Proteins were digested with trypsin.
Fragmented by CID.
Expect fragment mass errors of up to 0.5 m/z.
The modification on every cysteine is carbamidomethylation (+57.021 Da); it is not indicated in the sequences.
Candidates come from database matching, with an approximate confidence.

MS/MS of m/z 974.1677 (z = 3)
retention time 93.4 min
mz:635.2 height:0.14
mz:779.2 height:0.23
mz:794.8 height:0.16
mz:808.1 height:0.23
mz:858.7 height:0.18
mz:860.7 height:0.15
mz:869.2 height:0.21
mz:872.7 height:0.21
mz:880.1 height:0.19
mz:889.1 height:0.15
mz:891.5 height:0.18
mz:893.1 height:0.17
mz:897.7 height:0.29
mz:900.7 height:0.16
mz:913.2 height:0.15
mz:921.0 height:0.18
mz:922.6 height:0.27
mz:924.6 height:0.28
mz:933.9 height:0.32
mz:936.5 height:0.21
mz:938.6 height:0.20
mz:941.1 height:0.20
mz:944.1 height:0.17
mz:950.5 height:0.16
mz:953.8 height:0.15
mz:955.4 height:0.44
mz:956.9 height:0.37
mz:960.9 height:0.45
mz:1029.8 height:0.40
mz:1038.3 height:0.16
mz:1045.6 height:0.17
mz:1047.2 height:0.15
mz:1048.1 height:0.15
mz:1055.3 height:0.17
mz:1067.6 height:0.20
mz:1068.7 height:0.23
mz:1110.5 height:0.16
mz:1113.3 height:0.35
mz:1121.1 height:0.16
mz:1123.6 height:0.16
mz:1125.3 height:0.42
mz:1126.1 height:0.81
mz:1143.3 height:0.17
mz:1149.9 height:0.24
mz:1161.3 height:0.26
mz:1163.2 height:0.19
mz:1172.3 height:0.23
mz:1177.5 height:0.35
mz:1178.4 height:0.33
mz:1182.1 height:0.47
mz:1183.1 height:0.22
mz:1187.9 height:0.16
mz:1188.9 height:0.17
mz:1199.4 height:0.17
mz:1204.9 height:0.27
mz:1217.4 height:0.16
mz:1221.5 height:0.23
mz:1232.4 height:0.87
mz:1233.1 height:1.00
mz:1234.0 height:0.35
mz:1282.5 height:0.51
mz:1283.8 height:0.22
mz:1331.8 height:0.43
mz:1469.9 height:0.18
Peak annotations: 1177.5 y10, 794.8 y14++, 924.6 y16++, 1125.3 y19++, 1182.1 y20++, 1233.1 y21++, 1331.8 y23++, 872.7 b15++, 921.0 b16++, 1282.5 b22++ or y22++
Proposed peptides:
#1 EEVVTIDTWMQGLLKPTCLYGQ[+0.9840]LPK (confidence 75%)
#2 EEVVTIDTWMQ[+0.9840]GLLKPTCLYGQLPK (confidence 5%)